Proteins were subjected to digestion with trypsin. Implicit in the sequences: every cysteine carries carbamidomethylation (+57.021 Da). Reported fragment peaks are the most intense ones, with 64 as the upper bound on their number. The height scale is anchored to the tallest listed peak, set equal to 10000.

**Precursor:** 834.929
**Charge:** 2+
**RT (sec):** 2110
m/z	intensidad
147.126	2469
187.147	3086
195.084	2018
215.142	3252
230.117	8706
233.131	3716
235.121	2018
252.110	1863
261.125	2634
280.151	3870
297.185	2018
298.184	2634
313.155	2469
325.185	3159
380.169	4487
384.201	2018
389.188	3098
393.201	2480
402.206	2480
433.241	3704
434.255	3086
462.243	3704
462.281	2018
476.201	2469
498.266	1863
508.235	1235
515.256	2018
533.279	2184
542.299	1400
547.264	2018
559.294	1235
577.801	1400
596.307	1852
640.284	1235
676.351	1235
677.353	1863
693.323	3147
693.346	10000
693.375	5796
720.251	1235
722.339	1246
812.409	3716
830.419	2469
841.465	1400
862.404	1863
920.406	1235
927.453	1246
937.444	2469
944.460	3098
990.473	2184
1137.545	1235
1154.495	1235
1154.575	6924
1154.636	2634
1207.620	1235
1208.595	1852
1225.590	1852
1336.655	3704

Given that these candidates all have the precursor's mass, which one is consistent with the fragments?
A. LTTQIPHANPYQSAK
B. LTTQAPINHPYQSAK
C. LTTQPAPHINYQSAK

(B)
Compare the matched b and y ions: 5 for A, 9 for B and 4 for C.

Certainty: 99%
Peaks accounted for:
433.241  y4
596.307  y5 +Y
693.346  y6 +P
830.419  y7 +H
944.460  y8 +N
1154.575  y10 +PI
577.801  y10 2+
677.353  y12 2+ +QA
215.142  b2 +LT
812.409  y7-H2O
1207.620  y11-H2O
1208.595  y11-NH3
1336.655  y12-NH3
187.147  a2
325.185  int(PIN)
462.243  int(PINH)